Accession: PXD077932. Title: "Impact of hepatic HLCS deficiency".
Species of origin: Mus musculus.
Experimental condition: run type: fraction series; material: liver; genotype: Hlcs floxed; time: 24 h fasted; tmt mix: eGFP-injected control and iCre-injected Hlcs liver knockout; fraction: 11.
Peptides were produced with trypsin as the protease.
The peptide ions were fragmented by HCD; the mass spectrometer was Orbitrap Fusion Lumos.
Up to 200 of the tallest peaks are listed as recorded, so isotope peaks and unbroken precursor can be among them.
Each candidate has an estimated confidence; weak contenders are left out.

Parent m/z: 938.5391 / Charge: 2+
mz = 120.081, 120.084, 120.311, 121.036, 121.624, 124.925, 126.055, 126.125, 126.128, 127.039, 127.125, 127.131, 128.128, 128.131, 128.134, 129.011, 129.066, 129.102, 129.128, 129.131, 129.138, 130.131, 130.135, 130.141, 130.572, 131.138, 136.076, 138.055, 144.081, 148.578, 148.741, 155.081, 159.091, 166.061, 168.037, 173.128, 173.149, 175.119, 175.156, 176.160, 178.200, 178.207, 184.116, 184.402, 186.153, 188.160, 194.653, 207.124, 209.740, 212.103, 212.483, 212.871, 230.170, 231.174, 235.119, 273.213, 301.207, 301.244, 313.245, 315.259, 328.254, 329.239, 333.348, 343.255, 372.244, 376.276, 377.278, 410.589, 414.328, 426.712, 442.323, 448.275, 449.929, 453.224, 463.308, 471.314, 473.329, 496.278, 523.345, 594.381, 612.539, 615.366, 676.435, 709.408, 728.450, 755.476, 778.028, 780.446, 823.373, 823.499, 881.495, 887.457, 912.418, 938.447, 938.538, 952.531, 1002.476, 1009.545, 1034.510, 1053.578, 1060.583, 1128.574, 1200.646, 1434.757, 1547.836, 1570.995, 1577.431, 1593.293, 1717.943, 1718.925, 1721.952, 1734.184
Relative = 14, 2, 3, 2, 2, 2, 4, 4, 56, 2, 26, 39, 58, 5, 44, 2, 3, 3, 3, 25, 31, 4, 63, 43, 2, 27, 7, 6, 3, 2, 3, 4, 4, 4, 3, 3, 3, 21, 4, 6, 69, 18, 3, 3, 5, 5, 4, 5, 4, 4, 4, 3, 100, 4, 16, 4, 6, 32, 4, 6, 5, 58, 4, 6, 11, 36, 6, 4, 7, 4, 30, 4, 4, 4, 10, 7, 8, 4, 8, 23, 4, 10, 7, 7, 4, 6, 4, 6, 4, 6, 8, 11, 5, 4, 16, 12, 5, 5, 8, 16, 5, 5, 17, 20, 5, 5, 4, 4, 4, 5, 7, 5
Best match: [TMT6plex]-VIPHFTATADAFK[TMT6plex]
Estimated probability: 99%
Precursor mass error: -1.3 ppm | Bonds covered: 11 of 12 | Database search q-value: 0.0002 | Source protein: Protein disulfide-isomerase A5 (Pdia5, Q921X9) | Residues: 430-442 | Protein's organism: Mus musculus | Neutral mass: 1875.064 Da | Stretches of unproven order: P3-H4
Peak annotations: 376.276 (y1+ +K[TMT6plex]), 523.345 (y2+ +F), 594.381 (y3+ +A), 709.408 (y4+ +D), 780.446 (y5+ +A), 881.495 (y6+ +T), 952.531 (y7+ +A), 1053.578 (y8+ +T), 1200.646 (y9+ +F), 1434.757 (y11+ +PH), 1547.836 (y12+ +I), 329.239 (b1+ +[TMT6plex]-V), 442.323 (b2+ +I), 676.435 (b4+ +PH), 823.499 (b5+ +F), 301.244 (a1+), 414.328 (a2+), 938.538 (prec++), 120.081 (F immonium), 230.170 (tag ion), 126.125 (reporter ion), 126.128 (reporter ion), 127.125 (reporter ion), 127.131 (reporter ion), 128.128 (reporter ion), 128.131 (reporter ion), 128.134 (reporter ion), 129.128 (reporter ion), 129.131 (reporter ion), 129.138 (reporter ion), 130.131 (reporter ion), 130.135 (reporter ion), 130.141 (reporter ion), 131.138 (reporter ion), 231.174 (tag ion iso1), 377.278 (y1+ iso1)